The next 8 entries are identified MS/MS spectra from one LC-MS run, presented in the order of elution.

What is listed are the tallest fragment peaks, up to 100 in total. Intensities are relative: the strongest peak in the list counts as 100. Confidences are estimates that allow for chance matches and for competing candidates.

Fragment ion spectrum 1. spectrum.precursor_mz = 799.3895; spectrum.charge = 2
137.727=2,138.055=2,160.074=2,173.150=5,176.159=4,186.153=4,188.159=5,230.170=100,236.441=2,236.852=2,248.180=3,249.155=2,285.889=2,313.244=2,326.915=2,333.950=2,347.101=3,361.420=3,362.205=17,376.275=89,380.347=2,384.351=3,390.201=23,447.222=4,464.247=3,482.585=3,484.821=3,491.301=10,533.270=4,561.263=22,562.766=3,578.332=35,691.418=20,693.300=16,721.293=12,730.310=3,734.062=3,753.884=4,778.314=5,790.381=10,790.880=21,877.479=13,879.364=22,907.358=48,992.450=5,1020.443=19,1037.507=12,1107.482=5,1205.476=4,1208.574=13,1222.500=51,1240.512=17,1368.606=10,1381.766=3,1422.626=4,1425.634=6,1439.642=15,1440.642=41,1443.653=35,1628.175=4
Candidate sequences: {"(+229.16)-C(+57.02)GNC(+57.02)GEISDK(+229.16)": 0.99}
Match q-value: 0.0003 | Species: Homo sapiens | Precursor neutral mass: 1596.764 Da
Fragment matches:
y1: 376.275
y2: 491.301
y3: 578.332
y4: 691.418
y6: 877.479
y7: 1037.507
y9: 1208.574
b1: 390.201
b2: 447.222
b3: 561.263
b4: 721.293
b5: 778.314
b6: 907.358
b7: 1020.443
b8: 1107.482
b9: 1222.500
b9-NH3: 1205.476
a1: 362.205
a3: 533.270
a4: 693.300
a6: 879.364
a7: 992.450
p-H2O²⁺: 790.381
p-NH3²⁺: 790.880
C(+57.02)GE internal: 347.101
cleaved tag: 230.170

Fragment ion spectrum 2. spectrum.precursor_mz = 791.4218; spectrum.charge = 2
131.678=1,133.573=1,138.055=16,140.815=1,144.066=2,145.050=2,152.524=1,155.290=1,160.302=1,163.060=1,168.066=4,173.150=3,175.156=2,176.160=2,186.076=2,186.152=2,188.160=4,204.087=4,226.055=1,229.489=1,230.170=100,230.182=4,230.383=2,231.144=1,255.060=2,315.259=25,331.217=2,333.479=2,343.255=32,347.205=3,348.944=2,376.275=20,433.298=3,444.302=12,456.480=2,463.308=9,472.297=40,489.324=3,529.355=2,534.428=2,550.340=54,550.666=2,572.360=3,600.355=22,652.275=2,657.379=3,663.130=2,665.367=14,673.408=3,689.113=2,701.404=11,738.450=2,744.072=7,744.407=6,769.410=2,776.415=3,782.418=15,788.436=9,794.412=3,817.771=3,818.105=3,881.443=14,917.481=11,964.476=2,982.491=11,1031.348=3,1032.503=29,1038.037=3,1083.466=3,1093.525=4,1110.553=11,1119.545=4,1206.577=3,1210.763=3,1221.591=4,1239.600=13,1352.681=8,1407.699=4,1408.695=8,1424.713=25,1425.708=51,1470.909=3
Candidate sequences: {"(+229.16)-LEQTSEDSSK(+229.16)": 0.99}
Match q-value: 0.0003 | Species: Homo sapiens | Precursor neutral mass: 1580.829 Da
Fragment matches:
y1: 376.275
y2: 463.308
y3: 550.340
y4: 665.367
y5: 794.412
y6: 881.443
y7: 982.491
y8: 1110.553
y9: 1239.600
b1: 343.255
b2: 472.297
b3: 600.355
b4: 701.404
b5: 788.436
b6: 917.481
b7: 1032.503
b8: 1119.545
b9: 1206.577
y7-H2O: 964.476
y8-NH3: 1093.525
y9-H2O: 1221.591
a1: 315.259
a2: 444.302
a3: 572.360
a4: 673.408
p-H2O²⁺: 782.418
cleaved tag: 230.170

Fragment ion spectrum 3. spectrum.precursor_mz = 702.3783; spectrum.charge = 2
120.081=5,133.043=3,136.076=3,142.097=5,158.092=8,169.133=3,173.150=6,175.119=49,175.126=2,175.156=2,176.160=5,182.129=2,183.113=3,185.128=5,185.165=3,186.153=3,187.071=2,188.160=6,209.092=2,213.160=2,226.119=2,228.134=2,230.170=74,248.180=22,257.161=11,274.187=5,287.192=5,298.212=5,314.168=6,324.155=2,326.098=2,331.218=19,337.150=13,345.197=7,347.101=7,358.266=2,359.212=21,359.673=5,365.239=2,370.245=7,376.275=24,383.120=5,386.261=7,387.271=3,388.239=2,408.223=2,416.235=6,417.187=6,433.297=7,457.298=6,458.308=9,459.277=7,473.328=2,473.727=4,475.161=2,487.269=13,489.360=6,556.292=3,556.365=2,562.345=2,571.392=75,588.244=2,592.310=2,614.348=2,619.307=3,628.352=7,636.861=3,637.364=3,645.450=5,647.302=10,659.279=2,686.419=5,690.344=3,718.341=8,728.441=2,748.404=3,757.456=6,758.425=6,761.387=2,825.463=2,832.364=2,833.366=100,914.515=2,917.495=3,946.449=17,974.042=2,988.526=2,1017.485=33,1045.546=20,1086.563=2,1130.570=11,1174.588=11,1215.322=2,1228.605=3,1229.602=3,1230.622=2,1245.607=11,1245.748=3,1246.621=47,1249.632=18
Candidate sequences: {"(+229.16)-EGAC(+57.02)ADIALVR": 0.99}
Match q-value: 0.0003 | Species: Homo sapiens | Precursor neutral mass: 1402.742 Da
Fragment matches:
y1: 175.119
y2: 274.187
y3: 387.271
y4: 458.308
y5: 571.392
y6: 686.419
y7: 757.456
y8: 917.495
y9: 988.526
y10: 1045.546
b1: 359.212
b2: 416.235
b3: 487.269
b4: 647.302
b5: 718.341
b6: 833.366
b7: 946.449
b8: 1017.485
b9: 1130.570
y1-NH3: 158.092
y2-NH3: 257.161
y3-NH3: 370.245
a1: 331.218
a2: 388.239
a3: 459.277
a4: 619.307
a5: 690.344
IA internal: 185.128
LV-CO internal: 185.165
AD internal: 187.071
LV internal: 213.160
IAL internal: 298.212
C(+57.02)AD internal: 347.101
immonium C(cam): 133.043
cleaved tag: 230.170

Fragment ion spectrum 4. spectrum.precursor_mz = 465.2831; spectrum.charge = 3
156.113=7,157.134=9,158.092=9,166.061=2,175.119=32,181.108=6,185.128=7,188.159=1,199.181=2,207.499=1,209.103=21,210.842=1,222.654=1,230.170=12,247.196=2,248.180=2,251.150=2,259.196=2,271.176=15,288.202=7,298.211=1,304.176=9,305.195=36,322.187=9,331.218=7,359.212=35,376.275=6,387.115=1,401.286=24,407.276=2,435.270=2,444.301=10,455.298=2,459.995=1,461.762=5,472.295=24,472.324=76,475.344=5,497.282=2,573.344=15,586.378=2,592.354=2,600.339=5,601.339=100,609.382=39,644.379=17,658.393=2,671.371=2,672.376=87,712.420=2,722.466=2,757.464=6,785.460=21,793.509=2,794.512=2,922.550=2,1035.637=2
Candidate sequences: {"(+229.16)-EIEAIHAILR": 0.99}
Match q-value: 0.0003 | Species: Homo sapiens | Precursor neutral mass: 1392.827 Da
Fragment matches:
y1: 175.119
y2: 288.202
y3: 401.286
y4: 472.324
y5: 609.382
y5²⁺: 305.195
y6: 722.466
y7: 793.509
y8: 922.550
y9: 1035.637
b1: 359.212
b2: 472.295
b3: 601.339
b4: 672.376
b5: 785.460
b6²⁺: 461.762
b7²⁺: 497.282
y1-NH3: 158.092
y2-NH3: 271.176
y4-NH3: 455.298
y5-NH3: 592.354
a1: 331.218
a2: 444.301
a3: 573.344
a4: 644.379
a5: 757.464
AI-CO internal: 157.134
HA-CO internal: 181.108
AI internal: 185.128
HA internal: 209.103
IH internal: 251.150
AIL internal: 298.211
AIH internal: 322.187
IHAI internal: 435.270
cleaved tag: 230.170

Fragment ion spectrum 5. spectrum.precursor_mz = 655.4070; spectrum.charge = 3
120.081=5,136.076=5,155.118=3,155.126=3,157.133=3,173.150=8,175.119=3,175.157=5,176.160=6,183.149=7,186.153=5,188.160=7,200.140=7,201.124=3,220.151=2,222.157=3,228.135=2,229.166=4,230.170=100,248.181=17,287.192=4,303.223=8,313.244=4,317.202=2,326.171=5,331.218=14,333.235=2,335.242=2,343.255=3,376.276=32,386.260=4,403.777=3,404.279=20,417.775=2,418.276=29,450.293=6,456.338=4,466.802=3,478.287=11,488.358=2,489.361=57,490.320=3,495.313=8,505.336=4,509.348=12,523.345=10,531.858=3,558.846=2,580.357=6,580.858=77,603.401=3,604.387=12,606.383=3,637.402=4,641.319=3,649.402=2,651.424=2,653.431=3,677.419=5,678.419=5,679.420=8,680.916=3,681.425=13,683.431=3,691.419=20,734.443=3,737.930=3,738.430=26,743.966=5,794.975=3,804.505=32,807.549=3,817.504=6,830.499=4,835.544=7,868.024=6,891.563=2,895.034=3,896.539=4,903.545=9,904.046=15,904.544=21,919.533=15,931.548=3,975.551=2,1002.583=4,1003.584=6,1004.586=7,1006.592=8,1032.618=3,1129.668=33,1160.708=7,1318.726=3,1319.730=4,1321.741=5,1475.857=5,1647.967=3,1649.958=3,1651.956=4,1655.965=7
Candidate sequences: {"(+229.16)-TFK(+229.16)PIDLSDLK(+229.16)": 0.99}
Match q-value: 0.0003 | Species: Homo sapiens | Precursor neutral mass: 1963.199 Da
Fragment matches:
y1: 376.276
y2: 489.361
y3: 604.387
y4: 691.419
y5: 804.505
y6: 919.533
y7: 1032.618
y8: 1129.668
y9²⁺: 743.966
y10²⁺: 817.504
b1: 331.218
b2: 478.287
b3: 835.544
b3²⁺: 418.276
b4²⁺: 466.802
b5²⁺: 523.345
b6: 1160.708
b6²⁺: 580.858
b7²⁺: 637.402
b8²⁺: 680.916
b9: 1475.857
b9²⁺: 738.430
b10²⁺: 794.975
a1: 303.223
a2: 450.293
a3: 807.549
p-H2O³⁺: 649.402
LS internal: 201.124
PID internal: 326.171
FK(+229.16) internal: 505.336
PIDLSD internal: 641.319
K(+229.16)PID internal: 683.431
immonium F: 120.081
cleaved tag: 230.170

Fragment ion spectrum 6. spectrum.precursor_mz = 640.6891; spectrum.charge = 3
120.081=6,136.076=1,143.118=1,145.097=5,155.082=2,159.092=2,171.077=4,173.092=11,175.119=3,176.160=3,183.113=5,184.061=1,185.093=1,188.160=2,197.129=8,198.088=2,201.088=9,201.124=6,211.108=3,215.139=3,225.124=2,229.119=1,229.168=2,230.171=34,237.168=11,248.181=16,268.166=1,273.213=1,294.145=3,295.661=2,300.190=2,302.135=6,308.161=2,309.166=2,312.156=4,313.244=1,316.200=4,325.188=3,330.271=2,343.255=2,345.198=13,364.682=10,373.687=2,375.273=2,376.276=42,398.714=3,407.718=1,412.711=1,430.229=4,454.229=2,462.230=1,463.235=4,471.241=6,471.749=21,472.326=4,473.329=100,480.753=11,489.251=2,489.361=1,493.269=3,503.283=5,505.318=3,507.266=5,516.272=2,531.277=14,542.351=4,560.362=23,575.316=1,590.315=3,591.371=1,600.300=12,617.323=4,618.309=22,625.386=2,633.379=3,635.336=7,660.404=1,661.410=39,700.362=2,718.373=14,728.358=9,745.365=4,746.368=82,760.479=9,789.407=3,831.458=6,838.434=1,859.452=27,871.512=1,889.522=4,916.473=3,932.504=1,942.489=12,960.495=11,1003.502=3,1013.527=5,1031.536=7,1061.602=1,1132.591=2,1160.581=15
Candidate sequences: {"(+229.16)-DWSQITAEVTSPK(+229.16)": 0.99}
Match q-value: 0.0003 | Species: Homo sapiens | Precursor neutral mass: 1919.045 Da
Fragment matches:
y1: 376.276
y2: 473.329
y2²⁺: 237.168
y3: 560.362
y4: 661.410
y5: 760.479
y6: 889.522
y8: 1061.602
b1: 345.198
b2: 531.277
b3: 618.309
b4: 746.368
b5: 859.452
b6: 960.495
b7: 1031.536
b8: 1160.581
y3-H2O: 542.351
y6-H2O: 871.512
b3-H2O: 600.300
b4-H2O: 728.358
b6-H2O: 942.489
b7-H2O: 1013.527
a2: 503.283
a3: 590.315
a4: 718.373
a5: 831.458
a6: 932.504
a8: 1132.591
TA-CO internal: 145.097
TA-H2O internal: 155.082
TA internal: 173.092
VT-H2O internal: 183.113
SP internal: 185.093
IT-H2O internal: 197.129
AE internal: 201.088
VT internal: 201.124
EV-H2O internal: 211.108
IT internal: 215.139
EV internal: 229.119
TAE internal: 302.135
SQIT internal: 430.229
immonium W: 159.092
cleaved tag: 230.171

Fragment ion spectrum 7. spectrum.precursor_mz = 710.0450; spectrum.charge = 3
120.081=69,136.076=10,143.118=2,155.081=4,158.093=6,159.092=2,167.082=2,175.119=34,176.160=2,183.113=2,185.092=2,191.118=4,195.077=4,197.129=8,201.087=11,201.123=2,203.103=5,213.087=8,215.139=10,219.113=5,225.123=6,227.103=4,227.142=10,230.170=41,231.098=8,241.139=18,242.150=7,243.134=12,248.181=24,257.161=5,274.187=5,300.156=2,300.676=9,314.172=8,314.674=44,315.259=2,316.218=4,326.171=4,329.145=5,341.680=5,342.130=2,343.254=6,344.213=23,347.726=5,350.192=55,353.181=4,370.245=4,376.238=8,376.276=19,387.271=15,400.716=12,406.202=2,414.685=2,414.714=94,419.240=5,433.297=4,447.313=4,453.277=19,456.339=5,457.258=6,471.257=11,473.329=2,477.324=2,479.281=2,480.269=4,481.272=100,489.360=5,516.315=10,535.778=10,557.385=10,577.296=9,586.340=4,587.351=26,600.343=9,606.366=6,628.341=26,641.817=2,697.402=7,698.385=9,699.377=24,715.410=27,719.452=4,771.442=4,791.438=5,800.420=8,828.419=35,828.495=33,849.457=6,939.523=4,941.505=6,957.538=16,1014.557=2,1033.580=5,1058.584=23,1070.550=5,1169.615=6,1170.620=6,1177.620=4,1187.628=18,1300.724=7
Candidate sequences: {"(+229.16)-NHFAEIETELQAELVR": 0.99}
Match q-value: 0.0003 | Species: Homo sapiens | Precursor neutral mass: 2127.113 Da
Fragment matches:
y1: 175.119
y2: 274.187
y3: 387.271
y4: 516.315
y5: 587.351
y6: 715.410
y7: 828.495
y8: 957.538
y9: 1058.584
y10: 1187.628
b1: 344.213
b2: 481.272
b2²⁺: 241.139
b3: 628.341
b3²⁺: 314.674
b4: 699.377
b4²⁺: 350.192
b5: 828.419
b5²⁺: 414.714
b6: 941.505
b6²⁺: 471.257
b7: 1070.550
b7²⁺: 535.778
y1-NH3: 158.093
y2-NH3: 257.161
y3-NH3: 370.245
y6-H2O: 697.402
y6-NH3: 698.385
y8-H2O: 939.523
y10-H2O: 1169.615
b4-NH3²⁺: 341.680
b5-NH3²⁺: 406.202
b8-H2O²⁺: 577.296
b9-H2O²⁺: 641.817
a1: 316.218
a2: 453.277
a3: 600.343
a5: 800.420
FA-CO internal: 191.118
AE internal: 201.087
ET-CO internal: 203.103
ET-H2O internal: 213.087
EI-CO internal: 215.139
FA internal: 219.113
EI-H2O internal: 225.123
ET internal: 231.098
LQ internal: 242.150
EI internal: 243.134
AEI internal: 314.172
QAE internal: 329.145
immonium F: 120.081
cleaved tag: 230.170
y10-H2O M+1: 1170.620

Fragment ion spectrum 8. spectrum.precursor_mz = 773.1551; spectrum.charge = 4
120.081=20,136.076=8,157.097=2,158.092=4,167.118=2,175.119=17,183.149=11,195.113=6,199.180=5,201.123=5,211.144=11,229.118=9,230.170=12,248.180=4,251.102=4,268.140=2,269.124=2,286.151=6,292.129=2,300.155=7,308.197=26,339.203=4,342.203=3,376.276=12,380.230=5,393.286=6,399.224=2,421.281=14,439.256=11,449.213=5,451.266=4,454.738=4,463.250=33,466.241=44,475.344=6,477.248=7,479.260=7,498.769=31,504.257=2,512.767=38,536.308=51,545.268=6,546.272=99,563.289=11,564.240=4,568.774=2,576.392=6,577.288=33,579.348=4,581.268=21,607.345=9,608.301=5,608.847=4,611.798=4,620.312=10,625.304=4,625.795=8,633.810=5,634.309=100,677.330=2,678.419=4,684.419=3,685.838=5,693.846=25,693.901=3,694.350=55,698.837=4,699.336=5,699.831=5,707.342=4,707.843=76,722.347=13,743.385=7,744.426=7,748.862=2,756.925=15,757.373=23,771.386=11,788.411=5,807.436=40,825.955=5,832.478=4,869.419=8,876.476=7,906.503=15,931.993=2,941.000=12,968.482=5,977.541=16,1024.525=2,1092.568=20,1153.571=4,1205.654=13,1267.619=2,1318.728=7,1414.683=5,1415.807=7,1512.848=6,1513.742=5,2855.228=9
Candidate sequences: {"(+229.16)-SNDPQM(+15.99)VAENFVPPLLDAVLIDYQR": 0.90}
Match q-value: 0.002 | Species: Homo sapiens | Precursor neutral mass: 3088.591 Da
Fragment matches:
y1: 175.119
y3: 466.241
y4: 581.268
y5: 694.350
y6: 807.436
y7: 906.503
y8: 977.541
y9: 1092.568
y10: 1205.654
y11: 1318.728
y13: 1512.848
y13²⁺: 756.925
b3: 546.272
b5: 771.386
y1-NH3: 158.092
y2-NH3: 286.151
y3-NH3: 449.213
y4-NH3: 564.240
y5-NH3: 677.330
b8-CH4SO: 1024.525
b9-CH4SO: 1153.571
b10-CH4SO: 1267.619
b11-CH4SO: 1414.683
b12-CH4SO: 1513.742
a5: 743.385
VAE internal: 300.155
PPL internal: 308.197
LLD internal: 342.203
LDAV internal: 399.224
PPLL internal: 421.281
PLLD internal: 439.256
PPLLD internal: 536.308
PPLLDA internal: 607.345
immonium F: 120.081
immonium Y: 136.076
cleaved tag: 230.170

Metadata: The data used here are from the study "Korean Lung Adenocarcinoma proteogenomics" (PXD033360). The biological material was derived from Homo sapiens. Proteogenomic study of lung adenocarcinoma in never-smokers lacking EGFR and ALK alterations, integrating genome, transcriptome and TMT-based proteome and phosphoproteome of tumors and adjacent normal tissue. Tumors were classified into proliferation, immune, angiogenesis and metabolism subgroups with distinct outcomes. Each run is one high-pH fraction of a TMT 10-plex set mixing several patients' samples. Enzyme used for proteolysis: trypsin. Fragmentation: HCD; instrument: Q Exactive.